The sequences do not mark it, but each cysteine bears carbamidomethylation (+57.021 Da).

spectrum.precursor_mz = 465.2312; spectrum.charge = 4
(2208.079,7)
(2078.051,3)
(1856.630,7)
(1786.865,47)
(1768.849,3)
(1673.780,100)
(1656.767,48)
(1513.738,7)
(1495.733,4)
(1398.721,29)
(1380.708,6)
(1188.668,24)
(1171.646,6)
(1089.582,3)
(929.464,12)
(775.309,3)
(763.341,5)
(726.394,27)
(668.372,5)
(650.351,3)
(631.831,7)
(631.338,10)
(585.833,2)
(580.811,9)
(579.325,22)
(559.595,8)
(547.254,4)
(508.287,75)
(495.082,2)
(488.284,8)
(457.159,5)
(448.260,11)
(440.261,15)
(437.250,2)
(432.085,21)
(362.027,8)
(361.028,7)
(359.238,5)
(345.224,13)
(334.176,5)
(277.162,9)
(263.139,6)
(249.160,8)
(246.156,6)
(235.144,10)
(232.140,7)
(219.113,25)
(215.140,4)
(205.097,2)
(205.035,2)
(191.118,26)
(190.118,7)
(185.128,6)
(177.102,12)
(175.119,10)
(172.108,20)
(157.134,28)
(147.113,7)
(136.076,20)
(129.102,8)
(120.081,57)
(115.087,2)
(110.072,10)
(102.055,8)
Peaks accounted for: y14 = 1673.780, imm F = 120.081, y14-NH3 = 1656.767, y15 = 1786.865, y12 = 1398.721, a2 = 157.134, y11(2+) = 631.338, imm H = 110.072, y1 = 175.119, y10(2+) = 580.811, y13 = 1513.738, y12-H2O = 1380.708, b2 = 185.128, y13-H2O = 1495.733, y15-H2O = 1768.849, y9 = 1089.582
Peptide: ALCDHTAARPDQLSFR
Est. probability: 99%
Modifications: only the fixed ones
Precursor error: +0.3 ppm
Bond coverage: 8 of 15
Protein: AP-4 complex accessory subunit RUSC1 (RUSC1, Q9BVN2)
Protein's organism: Homo sapiens
Measured neutral mass: 1856.896 Da

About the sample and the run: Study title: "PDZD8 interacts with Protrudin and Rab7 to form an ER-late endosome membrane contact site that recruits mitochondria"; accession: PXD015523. The sample comes from Homo sapiens. Enzyme: trypsin. Measured on Q Exactive Plus. These are deconvoluted peaks, so an ion of higher charge, the precursor included, can appear at its 1+ m/z.